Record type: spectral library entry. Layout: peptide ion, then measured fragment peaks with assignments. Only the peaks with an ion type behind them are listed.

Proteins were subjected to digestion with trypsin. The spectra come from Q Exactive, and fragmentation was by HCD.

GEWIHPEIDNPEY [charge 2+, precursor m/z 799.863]
(110.07, 10) Imm-H,(136.08, 19) Imm-Y,(159.08, 6) a2,(159.09, 19) Imm-W,(182.08, 11) y1,(187.07, 8) b2,(199.11, 20) internal PE-CO,(227.10, 67) internal PE
(229.12, 5) internal ID,(230.08, 4) internal DN,(235.12, 4) internal HP,(293.11, 6) y2-H2O,(311.13, 4) y2,(373.15, 9) b3,(390.17, 21) y3-H2O,(408.18, 50) y3
(456.17, 3) internal DNPE,(530.25, 5) b9-H2O^2,(569.26, 7) internal PEIDN,(595.30, 13) a5,(596.27, 4) b10^2,(623.30, 27) b5,(636.29, 5) b11-NH3^2,(644.80, 8) b11^2
(700.81, 4) b12-NH3^2,(720.35, 3) b6,(791.35, 3) prec-NH3^2,(791.85, 4) prec-NH3^2 M+1,(849.39, 4) b7,(962.48, 6) b8,(1077.50, 9) b9,(1163.56, 7) a10
(1173.54, 7) b10-H2O,(1174.52, 17) b10-NH3,(1191.55, 100) b10,(1400.63, 5) b12-NH3
Conf.: very strong